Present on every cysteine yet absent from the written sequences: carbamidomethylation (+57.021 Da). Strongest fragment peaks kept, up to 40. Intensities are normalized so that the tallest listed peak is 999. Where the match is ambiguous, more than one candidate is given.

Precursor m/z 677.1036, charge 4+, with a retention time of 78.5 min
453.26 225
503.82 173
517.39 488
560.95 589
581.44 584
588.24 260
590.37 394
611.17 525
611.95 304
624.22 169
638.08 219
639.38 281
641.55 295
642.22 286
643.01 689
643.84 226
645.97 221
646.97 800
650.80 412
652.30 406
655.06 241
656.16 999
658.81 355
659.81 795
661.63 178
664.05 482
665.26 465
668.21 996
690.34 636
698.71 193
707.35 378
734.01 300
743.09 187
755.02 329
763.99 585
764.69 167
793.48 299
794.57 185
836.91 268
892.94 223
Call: MSFLGKEITTAFSATSKPQGTAYLR, very likely, 90%
Mods: none; Theoretical neutral mass: 2704.3894 Da; Explained intensity: 28%; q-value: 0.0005; Stretches of unproven order: M1-A11, T15-S16, P18-R25
Assigned peaks: 453.26 is y8++, 646.97 is y12++, 690.34 is y13++, 763.99 is y14++, 590.37 is b11++, 664.05 is b12++, 707.35 is b13++, 743.09 is b14++, 836.91 is b16++, 655.06 is b12-H2O++, 793.48 is b7 or b15++

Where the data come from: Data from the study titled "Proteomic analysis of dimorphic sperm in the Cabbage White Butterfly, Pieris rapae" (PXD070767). Sample origin: Pieris rapae rapae. The sample: health: wild-caught adult male. Enzyme used for proteolysis: trypsin. The instrument in this experiment was Orbitrap Fusion Lumos; ions were fragmented by CID. Expect fragment mass errors of up to 0.5 m/z.